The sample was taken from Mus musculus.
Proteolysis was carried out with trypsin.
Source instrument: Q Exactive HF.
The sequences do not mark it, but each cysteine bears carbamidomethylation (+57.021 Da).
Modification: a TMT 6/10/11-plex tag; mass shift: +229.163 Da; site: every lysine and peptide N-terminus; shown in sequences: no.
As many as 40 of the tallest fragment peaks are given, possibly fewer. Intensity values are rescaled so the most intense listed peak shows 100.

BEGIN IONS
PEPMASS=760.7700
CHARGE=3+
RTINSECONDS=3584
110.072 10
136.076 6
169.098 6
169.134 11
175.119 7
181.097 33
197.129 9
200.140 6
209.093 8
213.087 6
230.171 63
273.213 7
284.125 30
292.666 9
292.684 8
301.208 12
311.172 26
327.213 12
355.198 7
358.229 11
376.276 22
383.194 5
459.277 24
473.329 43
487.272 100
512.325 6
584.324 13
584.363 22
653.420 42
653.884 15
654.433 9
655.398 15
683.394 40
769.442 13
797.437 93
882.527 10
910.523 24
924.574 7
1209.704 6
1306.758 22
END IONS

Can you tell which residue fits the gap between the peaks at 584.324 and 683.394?
It works out to 99.070, which fits valine (V) (residue mass 99.068).

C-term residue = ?
K, that is, lysine.

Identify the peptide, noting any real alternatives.
- AGEPVNIPADVTGLPM(+15.99)PK - probable

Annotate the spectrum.
- 169.098: int(PA)
- 169.134: int(PV-CO)
- 197.129: int(PV)
- 230.171: tag ion
- 273.213: a1
- 284.125: int(GEP)
- 301.208: b1
- 311.172: int(PVN)
- 358.229: b2
- 376.276: y1
- 383.194: int(GEPV)
- 459.277: a3
- 473.329: y2
- 487.272: b3
- 584.324: b4
- 653.420: y4-CH4SO
- 655.398: a5
- 683.394: b5
- 769.442: a6
- 797.437: b6
- 882.527: a7
- 910.523: b7
- 924.574: y7-CH4SO
- 1209.704: y10-CH4SO
- 1306.758: y11-CH4SO